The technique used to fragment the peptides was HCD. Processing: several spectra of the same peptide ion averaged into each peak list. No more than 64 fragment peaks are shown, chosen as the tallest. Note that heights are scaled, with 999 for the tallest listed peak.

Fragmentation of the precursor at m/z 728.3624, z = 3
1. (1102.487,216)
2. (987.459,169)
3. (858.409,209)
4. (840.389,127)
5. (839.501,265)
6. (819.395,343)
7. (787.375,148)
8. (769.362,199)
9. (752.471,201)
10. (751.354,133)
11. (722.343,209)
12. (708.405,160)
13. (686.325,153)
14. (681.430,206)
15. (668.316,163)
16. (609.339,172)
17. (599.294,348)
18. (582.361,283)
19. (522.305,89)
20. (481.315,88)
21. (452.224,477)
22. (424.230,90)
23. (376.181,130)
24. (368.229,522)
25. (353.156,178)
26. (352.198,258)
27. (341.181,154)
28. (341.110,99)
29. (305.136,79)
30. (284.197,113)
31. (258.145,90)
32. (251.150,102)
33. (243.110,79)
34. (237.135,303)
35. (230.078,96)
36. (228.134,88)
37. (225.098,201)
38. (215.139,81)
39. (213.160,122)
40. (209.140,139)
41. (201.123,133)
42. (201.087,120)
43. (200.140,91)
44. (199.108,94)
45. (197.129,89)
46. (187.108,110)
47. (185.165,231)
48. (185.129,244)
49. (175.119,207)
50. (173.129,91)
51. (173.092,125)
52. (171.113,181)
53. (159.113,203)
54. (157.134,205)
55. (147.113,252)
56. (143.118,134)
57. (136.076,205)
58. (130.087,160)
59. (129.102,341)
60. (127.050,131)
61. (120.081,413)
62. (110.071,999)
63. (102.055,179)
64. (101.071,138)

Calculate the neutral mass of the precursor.
2182.065 Da, i.e. (m/z − 1.00728) × 3.

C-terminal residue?
Leucine or isoleucine [L/I].

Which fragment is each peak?
101.071,imm(Q)
102.055,imm(E)
110.071,imm(H)
120.081,imm(F)
143.118,int. AV-CO
171.113,int. AV
173.092,int. TA
173.129,int. VT-CO
197.129,int. TI-H2O
200.140,int. QV-CO
201.087,int. AE
201.123,int. VT
209.140,int. HV-CO
213.160,y2-H2O
215.139,int. TI
225.098,b2
228.134,int. QV
230.078,int. DN
237.135,int. HV
243.110,int. NQ
251.150,int. IH
258.145,int. SAV
352.198,int. TIH
353.156,b3
368.229,y3
424.230,a4
452.224,b4
481.315,y4
582.361,y5
599.294,b5
668.316,b6-H2O
681.430,y6
686.325,b6
752.471,y7
769.362,b7-H2O
787.375,b7
839.501,y8
858.409,b8
987.459,b9
1102.487,b10

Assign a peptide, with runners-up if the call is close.
HSQVFSTAEDNQSAVTIHVL, probability 0.99

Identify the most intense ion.
The ion imm(H) gives the peak at m/z 110.071; it corresponds to the immonium ion of histidine.

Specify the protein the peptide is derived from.
Chaperone protein DnaK (dnaK, P0A6Y8), residues 422 to 441.

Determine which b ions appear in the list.
b2, b3, b4, b5, b6, b7, b8, b9 and b10.